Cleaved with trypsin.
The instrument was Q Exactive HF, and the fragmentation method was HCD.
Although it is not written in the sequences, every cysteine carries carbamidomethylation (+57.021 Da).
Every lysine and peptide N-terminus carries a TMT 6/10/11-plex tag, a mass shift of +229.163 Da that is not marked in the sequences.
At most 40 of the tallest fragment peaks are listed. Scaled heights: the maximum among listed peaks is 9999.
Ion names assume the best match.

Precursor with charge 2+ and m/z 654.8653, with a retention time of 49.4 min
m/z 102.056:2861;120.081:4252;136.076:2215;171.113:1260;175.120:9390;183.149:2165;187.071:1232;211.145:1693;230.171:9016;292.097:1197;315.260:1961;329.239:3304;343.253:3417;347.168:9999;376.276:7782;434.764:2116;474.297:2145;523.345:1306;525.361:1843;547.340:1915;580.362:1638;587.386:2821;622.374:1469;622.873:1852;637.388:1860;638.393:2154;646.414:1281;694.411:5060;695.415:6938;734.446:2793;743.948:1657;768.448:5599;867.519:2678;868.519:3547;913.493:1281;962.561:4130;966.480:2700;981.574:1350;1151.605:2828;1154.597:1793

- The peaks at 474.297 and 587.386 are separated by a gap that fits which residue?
  That is a gap of 113.089, so it matches leucine or isoleucine (L/I) (residue mass 113.084).

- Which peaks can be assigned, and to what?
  {"175.120": "y1+", "347.168": "y3+", "966.480": "y8+", "343.253": "b1+", "474.297": "b2+", "587.386": "b3+", "734.446": "b4+", "962.561": "b6+", "315.260": "a1+", "120.081": "F immonium", "230.171": "cleaved tag"}

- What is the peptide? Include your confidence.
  {"IMLFIDGDR": "secure, 99%"}
Likely also present: VPVENVLGEVGGGFK (3+, m/z 653.72): y1+ 376.276, y2+ 523.345, b3+ 525.361, y4+ 637.388, y5+ 694.411, b5+ 768.448, b6+ 867.519